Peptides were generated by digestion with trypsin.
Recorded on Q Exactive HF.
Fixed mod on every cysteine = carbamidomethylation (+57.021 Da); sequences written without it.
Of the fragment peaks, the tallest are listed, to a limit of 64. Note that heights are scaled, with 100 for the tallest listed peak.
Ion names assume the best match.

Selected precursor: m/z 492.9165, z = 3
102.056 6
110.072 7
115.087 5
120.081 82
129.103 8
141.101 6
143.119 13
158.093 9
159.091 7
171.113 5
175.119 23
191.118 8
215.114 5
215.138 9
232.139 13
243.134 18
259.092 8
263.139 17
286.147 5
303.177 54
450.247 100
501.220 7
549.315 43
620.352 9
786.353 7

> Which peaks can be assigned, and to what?
175.12	y1
232.14	y2
303.18	y3
450.25	y4
549.32	y5
620.35	y6
243.13	b2
501.22	b4
786.35	b7
158.09	y1-NH3
215.11	y2-NH3
215.14	a2
143.12	internal LG-CO
171.11	internal LG
259.09	internal EE
102.06	imm(E)
120.08	imm(F)

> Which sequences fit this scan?
IEEELGDAAVFAGR
Confidence: 0.99

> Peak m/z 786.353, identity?
The ion at m/z 786.353 is b7, corresponding to the first 7 residues (IEEELGD), charge 1+.